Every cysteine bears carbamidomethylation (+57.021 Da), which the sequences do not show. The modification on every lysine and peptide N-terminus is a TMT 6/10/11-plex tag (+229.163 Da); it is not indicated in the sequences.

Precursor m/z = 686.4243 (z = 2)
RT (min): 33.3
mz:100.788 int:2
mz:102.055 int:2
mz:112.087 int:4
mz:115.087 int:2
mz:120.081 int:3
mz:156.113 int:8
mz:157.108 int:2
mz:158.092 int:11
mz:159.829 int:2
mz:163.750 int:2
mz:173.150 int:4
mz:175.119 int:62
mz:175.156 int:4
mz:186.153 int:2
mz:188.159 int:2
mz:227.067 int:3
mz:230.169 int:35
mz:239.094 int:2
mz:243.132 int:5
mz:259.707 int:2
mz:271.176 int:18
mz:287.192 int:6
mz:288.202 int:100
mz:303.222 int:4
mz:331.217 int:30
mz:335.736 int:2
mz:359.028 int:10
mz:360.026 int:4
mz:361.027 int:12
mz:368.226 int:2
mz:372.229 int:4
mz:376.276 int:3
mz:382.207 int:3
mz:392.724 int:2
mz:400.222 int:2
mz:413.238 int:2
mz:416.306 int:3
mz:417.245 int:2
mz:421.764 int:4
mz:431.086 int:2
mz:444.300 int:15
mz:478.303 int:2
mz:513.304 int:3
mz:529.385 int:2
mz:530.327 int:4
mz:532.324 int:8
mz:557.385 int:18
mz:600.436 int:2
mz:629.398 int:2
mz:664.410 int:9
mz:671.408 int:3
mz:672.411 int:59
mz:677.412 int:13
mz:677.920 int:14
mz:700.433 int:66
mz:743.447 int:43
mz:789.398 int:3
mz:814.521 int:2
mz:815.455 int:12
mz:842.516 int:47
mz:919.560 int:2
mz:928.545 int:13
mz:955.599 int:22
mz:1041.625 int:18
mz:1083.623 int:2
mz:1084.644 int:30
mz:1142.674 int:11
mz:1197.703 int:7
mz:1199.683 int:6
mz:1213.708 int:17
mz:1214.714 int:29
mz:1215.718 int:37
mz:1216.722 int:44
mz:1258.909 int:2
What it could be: {"TLLDAVLELR": "99%"}
Mods: only the fixed ones; Calculated monoisotopic mass: 1370.8336 Da; Mass error: +0.3 ppm; Matched intensity: 71%; Bonds covered: 9 of 9; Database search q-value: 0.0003; Source protein: Bifunctional protein PutA (putA, A0A5P6N9C7); Order not fixed by the main ion series: none
What each peak is:
* 102.055 = imm. E
* 112.087 = imm. R-17
* 157.108 = y1-18
* 158.092 = y1-17
* 175.119 = y1
* 230.169 = cleaved tag
* 243.132 = internal LE
* 271.176 = y2-17
* 288.202 = y2
* 303.222 = a1
* 331.217 = b1
* 400.222 = y3-17
* 413.238 = internal LLDA
* 416.306 = a2
* 417.245 = y3
* 444.300 = b2
* 513.304 = y4-17
* 529.385 = a3
* 530.327 = y4
* 557.385 = b3
* 629.398 = y5
* 672.411 = b4
* 677.412 = precursor-18^2+
* 677.920 = precursor-18^2+ isotope
* 700.433 = y6
* 743.447 = b5
* 814.521 = a6
* 815.455 = y7
* 842.516 = b6
* 928.545 = y8
* 955.599 = b7
* 1041.625 = y9
* 1084.644 = b8

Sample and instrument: organism=Qipengyuania flava. The sample: strain: 21-3; genome: CP032228; material: cells; genotype: wild type; medium: 2216E marine broth in artificial seawater. The peptides result from digestion with trypsin. How were the spectra acquired? On Q Exactive Plus, using HCD.